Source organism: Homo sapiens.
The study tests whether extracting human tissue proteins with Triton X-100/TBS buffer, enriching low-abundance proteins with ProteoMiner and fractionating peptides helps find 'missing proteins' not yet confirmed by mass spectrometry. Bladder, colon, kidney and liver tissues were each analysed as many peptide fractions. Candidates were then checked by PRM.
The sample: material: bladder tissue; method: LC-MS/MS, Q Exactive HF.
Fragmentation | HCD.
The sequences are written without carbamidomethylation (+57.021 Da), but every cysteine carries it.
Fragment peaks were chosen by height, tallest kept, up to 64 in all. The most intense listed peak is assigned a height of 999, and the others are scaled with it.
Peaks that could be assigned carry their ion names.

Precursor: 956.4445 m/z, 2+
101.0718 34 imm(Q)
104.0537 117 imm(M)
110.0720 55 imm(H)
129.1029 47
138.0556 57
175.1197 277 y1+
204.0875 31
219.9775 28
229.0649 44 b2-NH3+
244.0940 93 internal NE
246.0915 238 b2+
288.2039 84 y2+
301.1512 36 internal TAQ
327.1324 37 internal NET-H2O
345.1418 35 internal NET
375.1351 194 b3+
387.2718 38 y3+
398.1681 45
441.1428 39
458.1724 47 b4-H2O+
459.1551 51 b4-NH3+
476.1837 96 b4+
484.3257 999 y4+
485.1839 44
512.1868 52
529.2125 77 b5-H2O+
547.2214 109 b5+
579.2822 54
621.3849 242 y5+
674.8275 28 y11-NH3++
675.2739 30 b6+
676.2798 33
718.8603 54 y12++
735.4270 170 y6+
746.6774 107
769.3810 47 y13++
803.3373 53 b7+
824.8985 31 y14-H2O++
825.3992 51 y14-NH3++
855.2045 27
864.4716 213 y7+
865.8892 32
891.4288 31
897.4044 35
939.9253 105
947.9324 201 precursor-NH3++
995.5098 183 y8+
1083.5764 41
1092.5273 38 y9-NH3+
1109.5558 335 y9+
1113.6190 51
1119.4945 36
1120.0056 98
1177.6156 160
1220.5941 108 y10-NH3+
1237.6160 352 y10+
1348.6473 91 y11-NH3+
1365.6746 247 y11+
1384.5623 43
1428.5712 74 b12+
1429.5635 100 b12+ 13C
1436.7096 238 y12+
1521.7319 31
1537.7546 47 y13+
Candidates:
1. MNETAQQNMENHPVIR [99%]
PTMs: none
Molecular formula: C77H126N26O27S2
Organism: Homo sapiens
Stretches of unproven order: M1-N2